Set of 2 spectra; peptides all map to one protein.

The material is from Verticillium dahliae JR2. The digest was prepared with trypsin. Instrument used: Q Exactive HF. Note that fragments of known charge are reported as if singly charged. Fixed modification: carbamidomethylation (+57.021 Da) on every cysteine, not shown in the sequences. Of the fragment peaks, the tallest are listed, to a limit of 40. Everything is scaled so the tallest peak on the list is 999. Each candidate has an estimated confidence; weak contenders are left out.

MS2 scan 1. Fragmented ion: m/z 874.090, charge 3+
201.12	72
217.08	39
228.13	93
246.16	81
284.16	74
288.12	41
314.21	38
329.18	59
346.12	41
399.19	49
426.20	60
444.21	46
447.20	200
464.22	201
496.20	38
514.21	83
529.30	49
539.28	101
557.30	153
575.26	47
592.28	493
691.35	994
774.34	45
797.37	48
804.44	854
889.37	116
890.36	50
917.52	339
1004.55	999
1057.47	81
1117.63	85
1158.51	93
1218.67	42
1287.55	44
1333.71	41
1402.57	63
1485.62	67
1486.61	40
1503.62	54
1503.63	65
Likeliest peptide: GVATDLGCDPATEDTISLIVQW[Dioxidation]AR (0.90)
Ion assignments:
201.12	72	IS internal
217.08	39	TD internal
228.13	93	b3
246.16	81	y2
284.16	74	?
288.12	41	ATD internal
314.21	38	ISL internal
329.18	59	b4
346.12	41	TED internal
399.19	49	PATE internal
426.20	60	b5-H2O
444.21	46	b5
447.20	200	y3-NH3
464.22	201	y3
496.20	38	?
514.21	83	PATED internal
529.30	49	a6
539.28	101	b6-H2O
557.30	153	b6
575.26	47	y4-NH3
592.28	493	y4
691.35	994	y5
774.34	45	b8
797.37	48	?
804.44	854	y6
889.37	116	b9
890.36	50	?
917.52	339	y7
1004.55	999	y8
1057.47	81	b11
1117.63	85	y9
1158.51	93	b12
1218.67	42	y10
1287.55	44	b13
1333.71	41	y11
1402.57	63	b14
1485.62	67	b15-H2O
1486.61	40	?
1503.62	54	?
1503.63	65	b15

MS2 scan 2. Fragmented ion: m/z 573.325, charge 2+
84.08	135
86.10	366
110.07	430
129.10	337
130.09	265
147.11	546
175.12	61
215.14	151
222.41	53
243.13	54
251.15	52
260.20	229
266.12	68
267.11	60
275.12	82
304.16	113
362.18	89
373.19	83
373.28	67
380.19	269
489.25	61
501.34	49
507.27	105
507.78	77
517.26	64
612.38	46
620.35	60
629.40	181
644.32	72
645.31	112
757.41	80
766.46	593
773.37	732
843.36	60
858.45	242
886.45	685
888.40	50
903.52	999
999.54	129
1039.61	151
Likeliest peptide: LEHHQQLIK (0.99)
Ion assignments:
84.08	135	imm K-NH3
86.10	366	imm L/I
110.07	430	imm H
129.10	337	y1-H2O
130.09	265	y1-NH3
147.11	546	y1
175.12	61	?
215.14	151	a2
222.41	53	?
243.13	54	b2
251.15	52	?
260.20	229	y2
266.12	68	HQ internal
267.11	60	EH internal
275.12	82	HH internal
304.16	113	?
362.18	89	b3-H2O
373.19	83	?
373.28	67	y3
380.19	269	b3
489.25	61	?
501.34	49	y4
507.27	105	HQQL internal
507.78	77	y8-H2O++
517.26	64	?
612.38	46	y5-NH3
620.35	60	?
629.40	181	y5
644.32	72	?
645.31	112	b5
757.41	80	?
766.46	593	y6
773.37	732	b6
843.36	60	?
858.45	242	a7
886.45	685	b7
888.40	50	?
903.52	999	y7
999.54	129	b8
1039.61	151	?

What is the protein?
Gfo/Idh/MocA-like oxidoreductase N-terminal domain-containing protein (BJF96_g6071, A0A2J8C1F0).

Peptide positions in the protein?
LEHHQQLIK (142-150), GVATDLGCDPATEDTISLIVQWAR (244-267).

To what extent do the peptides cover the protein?
Coverage = 33/417 residues = 8%.